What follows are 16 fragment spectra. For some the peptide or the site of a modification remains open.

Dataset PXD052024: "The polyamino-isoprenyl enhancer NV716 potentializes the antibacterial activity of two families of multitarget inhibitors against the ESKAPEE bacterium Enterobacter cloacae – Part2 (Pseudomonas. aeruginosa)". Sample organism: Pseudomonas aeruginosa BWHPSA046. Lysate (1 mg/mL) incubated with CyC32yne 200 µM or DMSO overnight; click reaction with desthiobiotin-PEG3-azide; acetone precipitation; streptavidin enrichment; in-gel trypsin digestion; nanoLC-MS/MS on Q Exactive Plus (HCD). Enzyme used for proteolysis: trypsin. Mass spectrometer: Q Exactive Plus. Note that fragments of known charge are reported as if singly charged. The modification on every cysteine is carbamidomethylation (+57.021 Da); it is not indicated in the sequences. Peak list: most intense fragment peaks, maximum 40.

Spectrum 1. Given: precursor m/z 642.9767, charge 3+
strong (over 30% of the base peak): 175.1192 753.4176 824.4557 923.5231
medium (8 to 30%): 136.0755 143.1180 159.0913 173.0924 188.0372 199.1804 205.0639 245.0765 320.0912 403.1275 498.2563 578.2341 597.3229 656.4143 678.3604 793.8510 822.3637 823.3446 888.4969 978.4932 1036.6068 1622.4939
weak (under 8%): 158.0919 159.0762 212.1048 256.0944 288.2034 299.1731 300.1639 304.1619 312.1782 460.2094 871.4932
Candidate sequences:
1. GM[+15.9949]DEGEANAIVAGVVWHR | 99%
Backbone bonds with an ion: 10 of 17; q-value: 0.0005; From protein: AMP nucleosidase (amn, A0A241XK26); Species: Pseudomonas aeruginosa; Precursor neutral mass: 1925.908 Da
Matched peaks: 158.0919: y1-17 | 159.0913: imm. W | 175.1192: y1 | 205.0639: b2 | 245.0765: int DE | 256.0944: b3-64 | 299.1731: int NAI | 312.1782: y2 | 320.0912: b3 | 498.2563: y3 | 597.3229: y4 | 753.4176: y6 | 824.4557: y7 | 923.5231: y8 | 1036.6068: y9

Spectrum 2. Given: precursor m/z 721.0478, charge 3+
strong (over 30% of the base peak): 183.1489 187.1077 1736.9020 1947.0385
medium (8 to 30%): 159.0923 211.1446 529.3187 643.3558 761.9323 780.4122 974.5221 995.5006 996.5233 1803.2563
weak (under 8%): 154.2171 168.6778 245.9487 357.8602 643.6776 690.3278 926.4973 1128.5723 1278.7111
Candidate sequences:
1. DVPLTDIEGLISQHNPWVK | 90%
Backbone bonds with an ion: 7 of 18; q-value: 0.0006; From protein: Aspartate-semialdehyde dehydrogenase (asd, Q51344); Species: Pseudomonas aeruginosa; Precursor neutral mass: 2160.122 Da
Matched peaks: 159.0923: imm. W | 183.1489: int PL-28 | 187.1077: a2 | 211.1446: int PL | 529.3187: y4 | 643.3558: y5 | 780.4122: y6 | 995.5006: y8 | 1278.7111: y11 | 1736.9020: y15 | 1947.0385: y17

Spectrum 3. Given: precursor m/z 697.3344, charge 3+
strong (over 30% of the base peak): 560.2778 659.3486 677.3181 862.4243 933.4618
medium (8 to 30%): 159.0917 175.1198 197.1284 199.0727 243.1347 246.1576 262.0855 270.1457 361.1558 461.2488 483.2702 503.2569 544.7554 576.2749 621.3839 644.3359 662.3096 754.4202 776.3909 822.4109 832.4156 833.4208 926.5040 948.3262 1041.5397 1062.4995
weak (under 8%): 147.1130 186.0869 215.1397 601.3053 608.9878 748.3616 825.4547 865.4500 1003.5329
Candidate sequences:
1. TCVLVDDM[+15.9949]VDTAGTLGHAAK | 90%
Backbone bonds with an ion: 8 of 19; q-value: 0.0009; From protein: Ribose-phosphate pyrophosphokinase (prs, Q9HVC5); Species: Pseudomonas aeruginosa; Precursor neutral mass: 2088.981 Da
Matched peaks: 147.1130: y1 | 262.0855: b2 | 361.1558: b3 | 483.2702: y5 | 754.4202: y8 | 825.4547: y9 | 926.5040: y10 | 1041.5397: y11

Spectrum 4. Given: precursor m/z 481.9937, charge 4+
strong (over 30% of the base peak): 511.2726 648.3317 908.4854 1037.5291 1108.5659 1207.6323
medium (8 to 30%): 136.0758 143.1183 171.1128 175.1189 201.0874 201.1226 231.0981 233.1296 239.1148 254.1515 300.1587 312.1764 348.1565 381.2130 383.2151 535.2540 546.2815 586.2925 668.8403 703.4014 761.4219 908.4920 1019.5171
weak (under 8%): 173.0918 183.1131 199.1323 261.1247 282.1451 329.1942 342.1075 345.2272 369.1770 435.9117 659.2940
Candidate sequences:
1. EGISTTEVAEFIHQAHR | 99%
Backbone bonds with an ion: 12 of 16; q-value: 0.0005; Precursor neutral mass: 1923.946 Da
Matched peaks: 143.1183: int GI-28 | 171.1128: int GI | 173.0918: int AE-28 | 175.1189: y1 | 183.1131: int IS-18 | 201.0874: int AE | 201.1226: int IS | 231.0981: int TE | 282.1451: b3-18 | 300.1587: b3 | 312.1764: y2 | 348.1565: int AEF | 369.1770: b4-18 | 381.2130: y6(2+) | 383.2151: y3 | 511.2726: y4 | 648.3317: y5 | 668.8403: y11(2+) | 761.4219: y6 | 908.4854: y7 | 1019.5171: y8-18 | 1037.5291: y8 | 1108.5659: y9 | 1207.6323: y10

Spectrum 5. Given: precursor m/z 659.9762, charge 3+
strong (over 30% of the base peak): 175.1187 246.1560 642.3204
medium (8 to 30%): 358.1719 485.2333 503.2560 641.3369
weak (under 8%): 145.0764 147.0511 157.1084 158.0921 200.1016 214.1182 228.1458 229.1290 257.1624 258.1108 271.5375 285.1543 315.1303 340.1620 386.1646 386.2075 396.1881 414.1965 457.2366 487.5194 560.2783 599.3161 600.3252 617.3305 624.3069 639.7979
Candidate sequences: unassigned
Precursor neutral mass: 1976.907 Da

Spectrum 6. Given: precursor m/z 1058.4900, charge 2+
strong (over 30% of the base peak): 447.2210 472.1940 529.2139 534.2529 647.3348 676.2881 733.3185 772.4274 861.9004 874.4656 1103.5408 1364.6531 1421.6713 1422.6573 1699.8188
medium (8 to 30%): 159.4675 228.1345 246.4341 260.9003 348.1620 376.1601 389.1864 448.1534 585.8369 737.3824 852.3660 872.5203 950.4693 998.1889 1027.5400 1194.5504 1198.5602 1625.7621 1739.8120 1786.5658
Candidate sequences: unknown
Precursor neutral mass: 2114.965 Da

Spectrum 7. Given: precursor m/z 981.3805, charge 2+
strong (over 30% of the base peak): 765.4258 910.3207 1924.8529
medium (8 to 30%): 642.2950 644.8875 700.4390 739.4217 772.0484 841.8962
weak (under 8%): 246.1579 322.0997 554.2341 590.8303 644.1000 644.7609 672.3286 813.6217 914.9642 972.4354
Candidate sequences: none found
Precursor neutral mass: 1960.746 Da

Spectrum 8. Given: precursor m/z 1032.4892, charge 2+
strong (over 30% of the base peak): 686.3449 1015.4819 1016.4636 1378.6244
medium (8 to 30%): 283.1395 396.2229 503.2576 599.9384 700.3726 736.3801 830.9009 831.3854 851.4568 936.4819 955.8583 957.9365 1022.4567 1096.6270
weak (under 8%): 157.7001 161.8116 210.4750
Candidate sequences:
1. LAPGM[+15.9949]SLSYSGQFEYLER | 25%
2. anything else | 75%
Precursor neutral mass: 2062.964 Da
Matched peaks: 686.3449: b7 | 1378.6244: y11

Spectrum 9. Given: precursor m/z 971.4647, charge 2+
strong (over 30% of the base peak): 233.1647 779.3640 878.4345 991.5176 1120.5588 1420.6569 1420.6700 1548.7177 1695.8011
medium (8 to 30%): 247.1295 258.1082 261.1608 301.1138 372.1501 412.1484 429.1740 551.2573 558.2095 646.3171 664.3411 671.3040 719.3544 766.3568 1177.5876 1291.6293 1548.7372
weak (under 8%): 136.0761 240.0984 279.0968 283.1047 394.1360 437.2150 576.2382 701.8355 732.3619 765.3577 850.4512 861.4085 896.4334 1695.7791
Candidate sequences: no reliable match
Precursor neutral mass: 1940.915 Da

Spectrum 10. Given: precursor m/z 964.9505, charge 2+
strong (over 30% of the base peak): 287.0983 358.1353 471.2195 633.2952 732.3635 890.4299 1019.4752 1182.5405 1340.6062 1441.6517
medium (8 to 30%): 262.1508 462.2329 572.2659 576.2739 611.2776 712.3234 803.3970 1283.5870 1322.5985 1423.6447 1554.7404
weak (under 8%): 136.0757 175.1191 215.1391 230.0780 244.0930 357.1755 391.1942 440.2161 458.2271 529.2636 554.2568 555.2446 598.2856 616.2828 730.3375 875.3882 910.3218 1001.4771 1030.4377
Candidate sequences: no confident match
Precursor neutral mass: 1927.886 Da

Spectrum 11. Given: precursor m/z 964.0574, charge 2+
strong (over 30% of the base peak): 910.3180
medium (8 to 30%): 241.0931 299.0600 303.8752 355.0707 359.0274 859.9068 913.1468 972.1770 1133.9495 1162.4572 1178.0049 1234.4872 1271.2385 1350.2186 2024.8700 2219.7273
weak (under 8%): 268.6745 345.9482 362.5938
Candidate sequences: unknown
Precursor neutral mass: 1926.100 Da

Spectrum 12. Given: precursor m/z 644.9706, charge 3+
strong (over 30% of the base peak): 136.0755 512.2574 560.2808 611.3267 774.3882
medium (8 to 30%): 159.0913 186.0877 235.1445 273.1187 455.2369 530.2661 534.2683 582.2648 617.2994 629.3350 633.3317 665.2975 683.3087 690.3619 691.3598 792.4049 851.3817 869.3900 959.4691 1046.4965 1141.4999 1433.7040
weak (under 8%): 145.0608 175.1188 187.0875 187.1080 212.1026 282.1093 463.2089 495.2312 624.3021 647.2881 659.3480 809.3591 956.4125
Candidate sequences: not identified
Precursor neutral mass: 1931.890 Da

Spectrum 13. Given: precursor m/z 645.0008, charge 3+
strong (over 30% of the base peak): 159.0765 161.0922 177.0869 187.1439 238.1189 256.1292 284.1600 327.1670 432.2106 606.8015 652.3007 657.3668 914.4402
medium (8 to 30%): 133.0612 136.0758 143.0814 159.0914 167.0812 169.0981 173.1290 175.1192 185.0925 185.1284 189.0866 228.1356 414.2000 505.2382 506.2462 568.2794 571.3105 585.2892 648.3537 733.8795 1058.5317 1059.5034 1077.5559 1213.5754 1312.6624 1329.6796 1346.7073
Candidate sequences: unknown
Precursor neutral mass: 1931.981 Da

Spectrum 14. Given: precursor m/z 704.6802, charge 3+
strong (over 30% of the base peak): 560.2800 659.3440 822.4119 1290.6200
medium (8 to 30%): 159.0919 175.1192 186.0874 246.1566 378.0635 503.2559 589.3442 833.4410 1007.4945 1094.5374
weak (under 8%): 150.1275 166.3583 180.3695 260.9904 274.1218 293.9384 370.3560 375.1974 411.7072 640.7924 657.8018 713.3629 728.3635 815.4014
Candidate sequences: no peptide assigned
Precursor neutral mass: 2111.019 Da

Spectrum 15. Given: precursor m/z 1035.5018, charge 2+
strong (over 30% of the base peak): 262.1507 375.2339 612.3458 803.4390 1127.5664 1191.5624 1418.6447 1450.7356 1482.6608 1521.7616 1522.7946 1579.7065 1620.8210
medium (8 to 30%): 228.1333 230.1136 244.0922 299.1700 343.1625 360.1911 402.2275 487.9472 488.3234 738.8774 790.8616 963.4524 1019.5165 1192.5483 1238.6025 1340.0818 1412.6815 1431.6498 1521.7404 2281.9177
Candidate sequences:
1. [+42.0106]-MECHVRPATSRDAAAISR | 40%
2. anything else | 60%
Precursor neutral mass: 2068.989 Da
Matched peaks: 262.1507: y2 | 375.2339: y3 | 1482.6608: b12

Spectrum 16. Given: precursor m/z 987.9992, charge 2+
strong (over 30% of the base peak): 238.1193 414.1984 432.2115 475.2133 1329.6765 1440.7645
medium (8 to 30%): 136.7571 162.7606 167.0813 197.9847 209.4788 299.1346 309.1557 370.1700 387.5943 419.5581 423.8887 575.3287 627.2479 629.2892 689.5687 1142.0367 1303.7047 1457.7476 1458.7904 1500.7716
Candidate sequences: no peptide assigned
Precursor neutral mass: 1973.984 Da